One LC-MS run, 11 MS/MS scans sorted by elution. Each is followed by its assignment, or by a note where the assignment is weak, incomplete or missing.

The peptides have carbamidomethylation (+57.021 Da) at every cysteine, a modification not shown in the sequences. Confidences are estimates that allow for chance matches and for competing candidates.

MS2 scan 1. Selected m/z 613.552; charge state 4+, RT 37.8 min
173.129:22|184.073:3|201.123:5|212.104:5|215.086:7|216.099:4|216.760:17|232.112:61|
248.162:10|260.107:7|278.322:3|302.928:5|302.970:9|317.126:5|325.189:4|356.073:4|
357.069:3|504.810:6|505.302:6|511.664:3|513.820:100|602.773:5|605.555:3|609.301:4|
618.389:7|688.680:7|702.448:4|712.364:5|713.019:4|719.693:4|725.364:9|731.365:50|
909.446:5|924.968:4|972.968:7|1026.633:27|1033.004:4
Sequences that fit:
* CVGASQECKKEADEQLIKETK (90%)
Bond coverage: 7 of 20
Marked peaks:
* 248.162 = y2 +TK
* 505.302 = y4 +KE
* 618.389 = y5 +I
* 924.968 = y15^2
* 688.680 = y17^3 +SQ
* 712.364 = y18^3 +A
* 731.365 = y19^3 +G
* 260.107 = b2 +CV
* 317.126 = b3 +G
* 232.112 = a2
* 609.301 = precursor-NH3^4
* 216.099 = internal-GAS

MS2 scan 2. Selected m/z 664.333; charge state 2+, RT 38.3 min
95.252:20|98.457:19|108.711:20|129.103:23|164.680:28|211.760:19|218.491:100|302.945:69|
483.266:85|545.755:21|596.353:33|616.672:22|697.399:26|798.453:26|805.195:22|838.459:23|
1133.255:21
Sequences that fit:
* AENQSTTLPGPGR (90%)
Bond coverage: 4 of 12
Marked peaks:
* 483.266 = y5
* 596.353 = y6 +L
* 697.399 = y7 +T
* 798.453 = y8 +T

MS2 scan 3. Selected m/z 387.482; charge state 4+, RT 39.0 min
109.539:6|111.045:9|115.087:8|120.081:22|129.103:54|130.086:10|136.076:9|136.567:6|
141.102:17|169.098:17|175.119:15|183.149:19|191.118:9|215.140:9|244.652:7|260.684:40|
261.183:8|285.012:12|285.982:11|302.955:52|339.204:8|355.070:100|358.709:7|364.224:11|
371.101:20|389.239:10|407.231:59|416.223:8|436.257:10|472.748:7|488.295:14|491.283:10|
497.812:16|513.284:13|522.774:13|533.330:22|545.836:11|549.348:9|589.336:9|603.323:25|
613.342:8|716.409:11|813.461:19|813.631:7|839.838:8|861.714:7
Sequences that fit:
* QVKPLPAPLDGQRK (90%)
Bond coverage: 5 of 13
Marked peaks:
* 488.295 = y4
* 244.652 = y4^2
* 603.323 = y5 +D
* 716.409 = y6 +L
* 358.709 = y6^2
* 813.461 = y7 +P
* 407.231 = y7^2
* 491.283 = y9^2 +PA
* 129.103 = y1-H2O
* 130.086 = y1-NH3
* 339.204 = b3-NH3
* 436.257 = b4-NH3
* 549.348 = b5-NH3

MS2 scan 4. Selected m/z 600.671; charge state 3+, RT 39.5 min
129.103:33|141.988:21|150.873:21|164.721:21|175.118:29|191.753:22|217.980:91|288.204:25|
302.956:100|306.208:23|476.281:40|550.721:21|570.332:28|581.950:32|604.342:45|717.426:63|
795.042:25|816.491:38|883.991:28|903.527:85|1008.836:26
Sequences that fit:
* EKKPSNNVSVIQVTTR (90%)
Bond coverage: 7 of 15
Marked peaks:
* 175.118 = y1 +R
* 476.281 = y4 +VTT
* 604.342 = y5 +Q
* 717.426 = y6 +I
* 816.491 = y7 +V
* 903.527 = y8 +S
* 570.332 = b5

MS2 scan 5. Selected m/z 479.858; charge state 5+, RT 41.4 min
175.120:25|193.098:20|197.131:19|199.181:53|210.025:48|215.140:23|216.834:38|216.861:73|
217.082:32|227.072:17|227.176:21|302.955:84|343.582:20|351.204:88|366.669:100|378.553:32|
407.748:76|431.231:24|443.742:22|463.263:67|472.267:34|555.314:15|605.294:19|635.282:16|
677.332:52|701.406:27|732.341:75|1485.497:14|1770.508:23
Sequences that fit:
* SEKIHDKEAVSEVELGGNGLKR (90%)
Bond coverage: 6 of 21
Marked peaks:
* 175.120 = y1 +R
* 701.406 = y7
* 351.204 = y7^2
* 407.748 = y8^2 +L
* 472.267 = y9^2 +E
* 217.082 = b2 +SE
* 677.332 = b12^2
* 463.263 = y9-H2O^2

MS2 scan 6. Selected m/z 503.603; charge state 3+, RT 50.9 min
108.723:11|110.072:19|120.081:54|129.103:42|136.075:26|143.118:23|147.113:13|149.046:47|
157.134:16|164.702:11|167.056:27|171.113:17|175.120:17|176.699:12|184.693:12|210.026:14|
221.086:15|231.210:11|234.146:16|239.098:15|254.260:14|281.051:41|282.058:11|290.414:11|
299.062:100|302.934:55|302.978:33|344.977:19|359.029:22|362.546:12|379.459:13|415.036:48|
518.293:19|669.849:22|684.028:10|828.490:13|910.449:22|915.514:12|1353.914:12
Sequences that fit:
* VASAAAKSALEEFSK (90%)
Bond coverage: 4 of 14
Marked peaks:
* 147.113 = y1 +K
* 234.146 = y2 +S
* 910.449 = y8
* 669.849 = y13^2
* 171.113 = b2 +VA
* 129.103 = y1-H2O
* 143.118 = a2
* 120.081 = imm. F

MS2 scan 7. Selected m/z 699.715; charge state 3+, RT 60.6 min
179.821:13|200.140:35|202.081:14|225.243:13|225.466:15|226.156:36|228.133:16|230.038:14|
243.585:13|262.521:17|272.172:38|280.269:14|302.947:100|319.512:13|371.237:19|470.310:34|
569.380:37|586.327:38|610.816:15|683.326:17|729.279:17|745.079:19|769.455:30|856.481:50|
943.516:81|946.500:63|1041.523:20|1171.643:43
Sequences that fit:
* GGKTVNELQNLSSAEVVVPR (90%)
Bond coverage: 8 of 19
Marked peaks:
* 272.172 = y2 +PR
* 371.237 = y3 +V
* 470.310 = y4 +V
* 569.380 = y5 +V
* 769.455 = y7 +AE
* 856.481 = y8 +S
* 943.516 = y9 +S
* 1041.523 = b10

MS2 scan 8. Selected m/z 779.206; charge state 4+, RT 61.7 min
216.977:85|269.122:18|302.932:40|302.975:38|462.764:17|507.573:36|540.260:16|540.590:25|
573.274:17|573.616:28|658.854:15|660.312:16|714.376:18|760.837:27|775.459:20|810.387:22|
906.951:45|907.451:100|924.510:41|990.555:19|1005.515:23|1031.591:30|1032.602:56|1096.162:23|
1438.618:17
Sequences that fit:
* KSSSLKEVVAGAPRPGLLSLAKPLDAPAVNK (60%)
* another sequence or form (40%)
Marked peaks:
* 714.376 = y7
* 924.510 = y9 +PL
* 462.764 = y9^2
* 775.459 = y15^2
* 1031.591 = b21^2

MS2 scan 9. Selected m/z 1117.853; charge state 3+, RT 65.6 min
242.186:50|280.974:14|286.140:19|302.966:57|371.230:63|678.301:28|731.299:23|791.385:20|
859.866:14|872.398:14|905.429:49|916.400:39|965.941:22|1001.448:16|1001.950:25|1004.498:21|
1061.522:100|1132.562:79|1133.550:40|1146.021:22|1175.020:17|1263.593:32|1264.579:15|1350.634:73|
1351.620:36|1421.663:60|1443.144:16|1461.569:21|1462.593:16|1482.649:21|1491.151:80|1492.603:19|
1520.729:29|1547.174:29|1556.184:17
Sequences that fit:
* LKEPGGGSFRDDDDINDVASMAGVNLSEESAR (90%)
Bond coverage: 12 of 31
Marked peaks:
* 678.301 = y6
* 791.385 = y7 +L
* 905.429 = y8 +N
* 1004.498 = y9 +V
* 1061.522 = y10 +G
* 1132.562 = y11 +A
* 1263.593 = y12 +M
* 1350.634 = y13 +S
* 1421.663 = y14 +A
* 1520.729 = y15 +V
* 1491.151 = y29^2
* 242.186 = b2 +LK
* 371.230 = b3 +E
* 916.400 = b17^2
* 965.941 = b18^2 +V
* 1001.448 = b19^2 +A
* 1146.021 = b22^2 +SMA
* 1482.649 = y29-NH3^2
* 1547.174 = y30-NH3^2
* 286.140 = internal-DVA
* 1001.950 = b19^2 isotope

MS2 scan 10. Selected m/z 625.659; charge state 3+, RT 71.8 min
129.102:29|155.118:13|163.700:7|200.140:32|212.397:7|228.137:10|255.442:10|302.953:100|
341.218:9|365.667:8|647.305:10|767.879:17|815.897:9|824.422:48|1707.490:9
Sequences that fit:
* NLLNEFDRIIENQEK (60%)
* another sequence or form (40%)
Marked peaks:
* 647.305 = y5
* 767.879 = y12^2
* 824.422 = y13^2 +L
* 228.137 = b2 +NL
* 341.218 = b3 +L
* 129.102 = y1-H2O
* 200.140 = a2

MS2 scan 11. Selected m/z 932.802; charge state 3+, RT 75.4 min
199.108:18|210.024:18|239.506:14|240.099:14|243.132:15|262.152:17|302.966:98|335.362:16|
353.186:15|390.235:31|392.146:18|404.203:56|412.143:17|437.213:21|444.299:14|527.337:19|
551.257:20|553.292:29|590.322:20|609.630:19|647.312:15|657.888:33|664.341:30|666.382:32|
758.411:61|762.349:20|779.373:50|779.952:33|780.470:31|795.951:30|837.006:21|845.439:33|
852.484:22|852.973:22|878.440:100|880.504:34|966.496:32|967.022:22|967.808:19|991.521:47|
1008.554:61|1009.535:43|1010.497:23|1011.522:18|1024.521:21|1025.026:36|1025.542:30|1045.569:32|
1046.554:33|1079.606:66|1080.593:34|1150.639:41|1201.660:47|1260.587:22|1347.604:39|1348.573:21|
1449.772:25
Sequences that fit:
* MKFDIFEDYASPTTAAQTLLYTAAK (90%)
Bond coverage: 8 of 24
Marked peaks:
* 390.235 = y4
* 553.292 = y5 +Y
* 666.382 = y6 +L
* 880.504 = y8 +TL
* 1008.554 = y9 +Q
* 1079.606 = y10 +A
* 1150.639 = y11 +A
* 1449.772 = y14 +PTT
* 1347.604 = b11
* 991.521 = y9-NH3
* 1260.587 = y23-NH3^2
* 392.146 = internal-FED

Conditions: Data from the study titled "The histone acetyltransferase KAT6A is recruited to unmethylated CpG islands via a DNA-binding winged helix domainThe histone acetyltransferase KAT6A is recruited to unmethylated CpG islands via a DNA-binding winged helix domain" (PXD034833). This one is from Homo sapiens. Affinity purification–mass spectrometry to identify interaction partners of the histone acetyltransferase KAT6A. FLAG-HA-tagged wild-type KAT6A, a winged helix WH1 KQ-AA DNA-binding mutant and a FLAG-HA-GFP control were stably expressed in HEK293 cells and immunoprecipitated, in biological triplicates. Experimental condition: strain: HEK293; material: cells; extract: FLAG immunoprecipitation. The protease used was trypsin. Run on Q Exactive HF, fragmented with HCD.